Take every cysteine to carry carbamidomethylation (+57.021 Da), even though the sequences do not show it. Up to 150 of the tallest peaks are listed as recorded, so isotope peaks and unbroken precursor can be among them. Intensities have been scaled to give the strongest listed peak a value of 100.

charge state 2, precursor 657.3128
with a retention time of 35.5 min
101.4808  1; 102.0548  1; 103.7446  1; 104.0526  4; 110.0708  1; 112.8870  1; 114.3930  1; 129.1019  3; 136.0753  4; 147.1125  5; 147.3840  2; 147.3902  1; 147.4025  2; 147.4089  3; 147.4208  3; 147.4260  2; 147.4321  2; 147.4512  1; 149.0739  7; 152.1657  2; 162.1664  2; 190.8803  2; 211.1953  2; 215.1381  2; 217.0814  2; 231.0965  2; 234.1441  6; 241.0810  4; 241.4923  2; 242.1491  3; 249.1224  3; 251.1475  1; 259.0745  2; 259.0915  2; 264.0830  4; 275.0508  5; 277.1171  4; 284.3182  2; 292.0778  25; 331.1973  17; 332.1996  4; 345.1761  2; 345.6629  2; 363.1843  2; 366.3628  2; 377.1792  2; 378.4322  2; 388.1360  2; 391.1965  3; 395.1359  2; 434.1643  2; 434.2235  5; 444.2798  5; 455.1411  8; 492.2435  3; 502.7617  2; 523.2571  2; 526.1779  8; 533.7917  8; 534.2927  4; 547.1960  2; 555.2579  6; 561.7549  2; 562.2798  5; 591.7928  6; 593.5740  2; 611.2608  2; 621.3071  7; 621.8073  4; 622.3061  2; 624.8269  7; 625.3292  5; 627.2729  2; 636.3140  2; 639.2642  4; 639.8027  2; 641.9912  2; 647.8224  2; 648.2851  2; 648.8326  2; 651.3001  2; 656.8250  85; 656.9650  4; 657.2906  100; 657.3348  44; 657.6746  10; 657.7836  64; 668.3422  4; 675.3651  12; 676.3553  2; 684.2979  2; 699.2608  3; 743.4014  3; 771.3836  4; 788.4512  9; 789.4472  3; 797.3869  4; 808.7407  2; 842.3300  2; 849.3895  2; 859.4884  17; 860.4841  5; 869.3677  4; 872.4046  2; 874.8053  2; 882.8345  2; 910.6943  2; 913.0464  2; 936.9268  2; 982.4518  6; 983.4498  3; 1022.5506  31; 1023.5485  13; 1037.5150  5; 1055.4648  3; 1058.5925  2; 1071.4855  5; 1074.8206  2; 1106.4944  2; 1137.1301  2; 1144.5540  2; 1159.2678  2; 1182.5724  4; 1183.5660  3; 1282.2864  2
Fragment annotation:
ion	m/z
Imm-E	102.0548
Imm-M	104.0526
y1-H2O	129.1019
Imm-Y	136.0753
y1	147.1125
internal ES	217.0814
y2	234.1441
internal IQ	242.1491
a2	264.0830
b2	292.0778
y3-H2O	345.1761
y3	363.1843
internal CYA	395.1359
y4	434.2235
b3	455.1411
b4	526.1779
y5	562.2798
y10++	591.7928
b5	639.2642
y6	675.3651
y7	788.4512
y8	859.4884
y8 M+1	860.4841
y9	1022.5506
y9 M+1	1023.5485
y10	1182.5724
y10 M+1	1183.5660
Putative peptide: MCYAIIQAESK [99%]
Molecular formula: C56H92N14O18S2; Matched intensity: 25%; Measured neutral mass: 1312.611 Da

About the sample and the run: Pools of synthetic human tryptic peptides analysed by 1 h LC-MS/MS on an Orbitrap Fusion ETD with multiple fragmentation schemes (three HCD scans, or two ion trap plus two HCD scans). Sample conditions: run type: standard. The technique used to fragment the peptides was HCD. Material: synthetic peptides.